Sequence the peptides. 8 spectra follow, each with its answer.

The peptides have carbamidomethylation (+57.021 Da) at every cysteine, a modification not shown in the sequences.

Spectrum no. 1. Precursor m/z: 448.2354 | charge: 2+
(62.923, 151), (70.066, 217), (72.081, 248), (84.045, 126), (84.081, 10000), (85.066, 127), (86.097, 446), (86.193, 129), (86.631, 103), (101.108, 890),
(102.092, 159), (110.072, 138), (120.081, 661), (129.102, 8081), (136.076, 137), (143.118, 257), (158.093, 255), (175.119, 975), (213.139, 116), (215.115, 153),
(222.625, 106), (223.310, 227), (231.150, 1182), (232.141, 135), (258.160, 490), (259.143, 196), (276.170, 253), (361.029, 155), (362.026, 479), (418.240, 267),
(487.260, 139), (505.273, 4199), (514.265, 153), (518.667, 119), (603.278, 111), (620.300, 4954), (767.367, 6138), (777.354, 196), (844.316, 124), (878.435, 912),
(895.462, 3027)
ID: KFDSSVGR
Reliability: 99%
Competing matches: none
Ion assignments:
mz,ion
72.08,immonium V
84.08,immonium K-NH3
101.11,a1+
120.08,immonium F
158.09,y1-NH3+
175.12,y1+
215.12,y2-NH3+
232.14,y2+
258.16,b2-H2O+
259.14,b2-NH3+
276.17,b2+
418.24,y4+
487.26,y5-H2O+
505.27,y5+
603.28,y6-NH3+
620.30,y6+
767.37,y7+
895.46,precursor+

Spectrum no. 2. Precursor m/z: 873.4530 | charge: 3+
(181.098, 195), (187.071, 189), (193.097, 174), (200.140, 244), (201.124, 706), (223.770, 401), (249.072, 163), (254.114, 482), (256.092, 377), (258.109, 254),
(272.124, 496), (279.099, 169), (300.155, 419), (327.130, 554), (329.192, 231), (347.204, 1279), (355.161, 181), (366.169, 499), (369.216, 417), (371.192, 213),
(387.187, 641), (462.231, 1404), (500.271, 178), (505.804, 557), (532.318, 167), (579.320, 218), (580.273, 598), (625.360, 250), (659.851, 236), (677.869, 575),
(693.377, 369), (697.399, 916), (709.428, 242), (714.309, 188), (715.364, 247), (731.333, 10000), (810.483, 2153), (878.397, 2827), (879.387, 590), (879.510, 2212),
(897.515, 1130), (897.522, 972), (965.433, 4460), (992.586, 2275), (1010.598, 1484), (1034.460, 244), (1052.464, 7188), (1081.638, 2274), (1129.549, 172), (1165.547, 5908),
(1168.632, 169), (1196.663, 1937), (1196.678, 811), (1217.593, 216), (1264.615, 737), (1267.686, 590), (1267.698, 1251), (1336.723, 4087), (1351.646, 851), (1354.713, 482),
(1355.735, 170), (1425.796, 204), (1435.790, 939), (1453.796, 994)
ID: TARPASILSLADASVLSSFPGDDATR
Reliability: 99%
Competing matches: none
Ion assignments:
mz,ion
187.07,int(AD)
201.12,int(SI)
258.11,int(ADA)
300.16,int(LAD)
329.19,b3+
347.20,y3+
366.17,y7++
369.22,int(PASI)
371.19,int(LADA)
387.19,int(SLAD)
462.23,y4+
505.80,b10++
532.32,b11-H2O++
677.87,b14++
697.40,b7+
714.31,y7-NH3+
731.33,y7+
810.48,b8+
878.40,y8+
879.51,b9-H2O+
897.52,b9+
965.43,y9+
992.59,b10-H2O+
1010.60,b10+
1034.46,y10-H2O+
1052.46,y10+
1081.64,b11+
1165.55,y11+
1196.66,b12+
1264.62,y12+
1267.70,b13+
1336.72,b14-H2O+
1351.65,y13+
1425.80,a15+
1435.79,b15-H2O+
1453.80,b15+

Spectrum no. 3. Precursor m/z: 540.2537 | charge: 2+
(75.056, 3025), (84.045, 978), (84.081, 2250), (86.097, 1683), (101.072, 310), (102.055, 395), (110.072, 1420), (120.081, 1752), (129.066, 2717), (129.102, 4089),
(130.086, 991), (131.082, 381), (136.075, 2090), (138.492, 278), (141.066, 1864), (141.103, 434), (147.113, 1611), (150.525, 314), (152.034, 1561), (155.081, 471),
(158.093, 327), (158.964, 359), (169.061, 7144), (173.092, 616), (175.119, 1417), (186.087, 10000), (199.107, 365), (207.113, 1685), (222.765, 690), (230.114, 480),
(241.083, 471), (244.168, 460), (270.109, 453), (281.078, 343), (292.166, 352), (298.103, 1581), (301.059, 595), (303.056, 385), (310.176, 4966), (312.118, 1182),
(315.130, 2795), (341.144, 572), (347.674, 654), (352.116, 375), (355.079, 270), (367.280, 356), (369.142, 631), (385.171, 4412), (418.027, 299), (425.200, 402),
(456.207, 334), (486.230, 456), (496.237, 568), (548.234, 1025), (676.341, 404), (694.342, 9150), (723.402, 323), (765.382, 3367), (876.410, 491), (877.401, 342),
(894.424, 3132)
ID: GQEAPTADYK
Reliability: 99%
Competing matches: none
Ion assignments:
mz,ion
84.05,immonium E-H2O
84.08,immonium K-NH3
101.07,immonium Q
102.06,immonium E
129.10,y1-H2O+
130.09,y1-NH3+
136.08,immonium Y
147.11,y1+
155.08,int(TA-H2O)
158.09,a2+
169.06,b2-NH3+
173.09,int(TA)
186.09,b2+
199.11,int(PT)
292.17,y2-H2O+
298.10,b3-NH3+
310.18,y2+
315.13,b3+
347.67,y6++
369.14,b4-NH3+
385.17,int(PTAD)
425.20,y3+
496.24,y4+
548.23,int(PTADY)
694.34,y6+
765.38,y7+
876.41,y8-H2O+
877.40,y8-NH3+
894.42,y8+

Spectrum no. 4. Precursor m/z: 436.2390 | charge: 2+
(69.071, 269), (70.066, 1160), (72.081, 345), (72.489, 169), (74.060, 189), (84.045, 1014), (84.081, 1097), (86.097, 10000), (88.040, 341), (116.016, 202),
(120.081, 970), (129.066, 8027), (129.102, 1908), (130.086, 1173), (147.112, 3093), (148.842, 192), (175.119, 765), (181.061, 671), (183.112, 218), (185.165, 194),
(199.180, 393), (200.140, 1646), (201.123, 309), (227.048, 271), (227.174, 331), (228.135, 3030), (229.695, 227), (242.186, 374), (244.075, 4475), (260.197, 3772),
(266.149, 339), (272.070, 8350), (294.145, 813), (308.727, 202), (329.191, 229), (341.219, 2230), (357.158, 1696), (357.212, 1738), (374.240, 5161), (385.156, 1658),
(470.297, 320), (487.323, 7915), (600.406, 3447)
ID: (pyro)-QCILNLK
Reliability: 99%
Competing matches: none
Ion assignments:
mz,ion
84.05,a1+
84.08,immonium K-NH3
86.10,immonium L/I
129.10,y1-H2O+
130.09,y1-NH3+
147.11,y1+
199.18,int(IL-CO)
200.14,int(LN-CO)
227.17,int(IL)
228.14,int(LN)
242.19,y2-H2O+
244.08,a2+
260.20,y2+
272.07,b2+
341.22,int(ILN)
357.16,a3+
357.21,y3-NH3+
374.24,y3+
385.16,b3+
470.30,y4-NH3+
487.32,y4+
600.41,y5+

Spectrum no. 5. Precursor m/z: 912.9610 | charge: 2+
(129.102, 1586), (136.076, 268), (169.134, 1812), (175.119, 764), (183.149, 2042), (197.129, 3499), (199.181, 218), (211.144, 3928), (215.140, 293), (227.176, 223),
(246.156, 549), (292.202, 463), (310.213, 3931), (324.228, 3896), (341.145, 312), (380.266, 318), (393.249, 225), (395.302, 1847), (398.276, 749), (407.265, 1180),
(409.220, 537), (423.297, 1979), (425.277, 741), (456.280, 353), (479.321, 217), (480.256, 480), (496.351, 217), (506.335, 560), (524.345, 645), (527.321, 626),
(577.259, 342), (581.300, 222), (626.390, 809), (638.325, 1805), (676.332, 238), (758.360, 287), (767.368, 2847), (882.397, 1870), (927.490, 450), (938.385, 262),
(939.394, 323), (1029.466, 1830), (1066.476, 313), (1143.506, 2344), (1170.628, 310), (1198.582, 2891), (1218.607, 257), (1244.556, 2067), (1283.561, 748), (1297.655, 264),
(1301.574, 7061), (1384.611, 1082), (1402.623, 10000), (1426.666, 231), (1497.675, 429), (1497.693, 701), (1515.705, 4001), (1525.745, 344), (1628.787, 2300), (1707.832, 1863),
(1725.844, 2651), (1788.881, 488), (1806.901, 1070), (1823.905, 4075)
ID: VPLLTGTNFDEGTAYAR
Reliability: 99%
Competing matches: none
Ion assignments:
mz,ion
136.08,immonium Y
169.13,a2+
175.12,y1+
183.15,int(PL-CO)
197.13,b2+
199.18,int(LL-CO)
211.14,int(PL)
215.14,int(LT)
227.18,int(LL)
246.16,y2+
292.20,b3-H2O+
310.21,b3+
324.23,int(PLL)
395.30,a4+
409.22,y3+
423.30,b4+
425.28,int(PLLT)
480.26,y4+
496.35,a5+
506.34,b5-H2O+
524.35,b5+
581.30,y5+
638.33,y6+
758.36,y14++
767.37,y7+
882.40,y8+
1029.47,y9+
1143.51,y10+
1244.56,y11+
1283.56,y12-H2O+
1301.57,y12+
1384.61,y13-H2O+
1402.62,y13+
1497.69,y14-H2O+
1515.71,y14+
1628.79,y15+
1707.83,y16-H2O+
1725.84,y16+

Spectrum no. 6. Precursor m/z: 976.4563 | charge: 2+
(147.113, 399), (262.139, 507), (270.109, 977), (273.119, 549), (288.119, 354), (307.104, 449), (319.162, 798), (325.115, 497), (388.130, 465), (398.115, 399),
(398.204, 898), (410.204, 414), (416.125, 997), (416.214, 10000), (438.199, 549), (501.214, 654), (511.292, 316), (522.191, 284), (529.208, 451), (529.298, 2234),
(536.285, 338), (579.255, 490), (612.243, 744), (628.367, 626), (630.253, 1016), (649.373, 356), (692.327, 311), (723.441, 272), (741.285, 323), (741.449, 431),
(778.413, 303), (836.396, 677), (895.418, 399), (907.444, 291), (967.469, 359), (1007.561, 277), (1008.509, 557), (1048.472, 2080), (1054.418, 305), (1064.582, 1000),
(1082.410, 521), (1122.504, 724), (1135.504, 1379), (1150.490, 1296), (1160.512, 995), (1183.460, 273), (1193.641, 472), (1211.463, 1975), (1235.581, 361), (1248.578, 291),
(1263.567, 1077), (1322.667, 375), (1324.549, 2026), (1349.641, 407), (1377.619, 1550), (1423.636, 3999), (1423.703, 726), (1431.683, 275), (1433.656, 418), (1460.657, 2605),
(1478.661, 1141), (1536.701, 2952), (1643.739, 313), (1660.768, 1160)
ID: (pyro)-QGSCITEEGHEIVLPGDK
Reliability: 99%
Competing matches: none
Ion assignments:
mz,ion
147.11,y1+
262.14,y2+
270.11,int(PGD)
319.16,y3+
388.13,a4+
398.12,b4-H2O+
398.20,y4-H2O+
416.13,b4+
416.21,y4+
501.21,a5+
511.29,y5-H2O+
529.21,b5+
529.30,y5+
612.24,b6-H2O+
628.37,y6+
630.25,b6+
723.44,y7-H2O+
741.29,b7-H2O+
741.45,y7+
1007.56,y9+
1064.58,y10+
1082.41,b10+
1211.46,b11+
1322.67,y12+
1324.55,b12+
1423.64,b13+
1423.70,y13+
1536.70,b14+

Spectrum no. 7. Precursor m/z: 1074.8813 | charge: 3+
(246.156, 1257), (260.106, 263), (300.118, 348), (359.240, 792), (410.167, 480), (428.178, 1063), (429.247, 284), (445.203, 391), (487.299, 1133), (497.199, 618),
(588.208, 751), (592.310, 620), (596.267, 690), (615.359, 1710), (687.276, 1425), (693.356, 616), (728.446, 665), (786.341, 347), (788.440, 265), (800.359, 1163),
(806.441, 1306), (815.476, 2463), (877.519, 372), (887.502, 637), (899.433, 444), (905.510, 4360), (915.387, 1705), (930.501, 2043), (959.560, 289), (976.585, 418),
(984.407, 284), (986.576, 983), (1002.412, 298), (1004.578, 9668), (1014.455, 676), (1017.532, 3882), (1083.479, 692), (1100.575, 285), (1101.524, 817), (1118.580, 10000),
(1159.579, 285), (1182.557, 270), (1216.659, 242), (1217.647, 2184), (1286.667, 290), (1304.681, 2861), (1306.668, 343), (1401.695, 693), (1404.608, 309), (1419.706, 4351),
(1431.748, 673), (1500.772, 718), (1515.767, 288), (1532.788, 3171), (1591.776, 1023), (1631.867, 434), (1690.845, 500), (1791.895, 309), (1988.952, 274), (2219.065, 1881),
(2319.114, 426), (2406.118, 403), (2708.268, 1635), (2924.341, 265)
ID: KTAGAYTLVVPDSQCVIDSVTSDSIQQIAR
Reliability: 99%
Competing matches: none
Ion assignments:
mz,ion
246.16,y2+
260.11,int(CV)
300.12,int(PDS)
359.24,y3+
428.18,int(PDSQ)
429.25,b5+
487.30,y4+
588.21,int(PDSQC)
592.31,b6+
615.36,y5+
687.28,int(PDSQCV)
693.36,b7+
728.45,y6+
806.44,b8+
815.48,y7+
877.52,a9+
887.50,b9-H2O+
905.51,b9+
930.50,y8+
976.59,a10+
986.58,b10-H2O+
1004.58,b10+
1017.53,y9+
1100.58,y10-H2O+
1101.52,y20-NH3++
1118.58,y10+
1159.58,y21++
1216.66,b12+
1217.65,y11+
1286.67,b13-NH3+
1304.68,y12+
1401.70,y13-H2O+
1419.71,y13+
1431.75,b14+
1515.77,y14-NH3+
1532.79,y14+
1591.78,b15+
1631.87,y15+
1690.85,b16+
1791.90,y16+
1988.95,b19-NH3+
2219.07,y20+

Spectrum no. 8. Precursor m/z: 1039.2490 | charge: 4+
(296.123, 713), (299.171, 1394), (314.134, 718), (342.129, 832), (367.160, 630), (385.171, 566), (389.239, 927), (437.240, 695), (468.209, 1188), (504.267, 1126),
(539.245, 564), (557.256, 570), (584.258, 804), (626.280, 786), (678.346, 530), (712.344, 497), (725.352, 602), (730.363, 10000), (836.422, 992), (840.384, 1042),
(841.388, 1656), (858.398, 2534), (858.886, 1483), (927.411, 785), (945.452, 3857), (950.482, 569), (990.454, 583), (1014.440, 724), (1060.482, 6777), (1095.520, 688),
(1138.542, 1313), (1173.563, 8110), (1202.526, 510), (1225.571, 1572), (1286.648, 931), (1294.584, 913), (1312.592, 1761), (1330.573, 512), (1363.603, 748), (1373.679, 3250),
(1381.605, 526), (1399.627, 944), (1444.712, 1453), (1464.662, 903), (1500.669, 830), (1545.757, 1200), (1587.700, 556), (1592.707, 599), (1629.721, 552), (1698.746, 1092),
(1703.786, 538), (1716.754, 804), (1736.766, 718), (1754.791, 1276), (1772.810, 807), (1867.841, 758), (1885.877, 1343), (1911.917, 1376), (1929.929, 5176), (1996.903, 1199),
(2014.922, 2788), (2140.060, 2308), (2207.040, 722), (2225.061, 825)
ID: ALNPPKTDDADSSSTQSGLEPLPESATASILDSQPEDLEK
Reliability: 99%
Competing matches: none
Ion assignments:
mz,ion
296.12,int(PES-H2O)
299.17,b3+
314.13,int(PES)
342.13,int(PED)
385.17,int(PESA)
389.24,y3+
437.24,int(EPLP)
504.27,y4+
557.26,int(PKTDD)
584.26,int(PEDLE)
678.35,y12-H2O++
712.34,y6-H2O+
730.36,y6+
841.39,y7-NH3+
858.40,b17++
945.45,y8+
1060.48,y9+
1138.54,b11+
1173.56,y10+
1225.57,b12+
1286.65,y11+
1294.58,b13-H2O+
1312.59,b13+
1373.68,y12+
1381.61,b14-H2O+
1399.63,b14+
1444.71,y13+
1500.67,b15+
1545.76,y14+
1698.75,b17-NH3+
1754.79,b18-H2O+
1772.81,b18+
1867.84,b19-H2O+
1885.88,b19+
1911.92,y18-H2O+
1929.93,y18+
1996.90,b20-H2O+
2014.92,b20+
2140.06,y20+
2207.04,b22-H2O+
2225.06,b22+

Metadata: Sample organism: Verticillium dahliae JR2. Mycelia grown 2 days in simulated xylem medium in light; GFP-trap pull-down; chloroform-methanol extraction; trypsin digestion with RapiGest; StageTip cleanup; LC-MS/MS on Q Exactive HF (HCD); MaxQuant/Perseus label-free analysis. For digestion, trypsin was used. Which instrument? Q Exactive HF. Charge deconvolution was applied to those fragments whose charge was readable.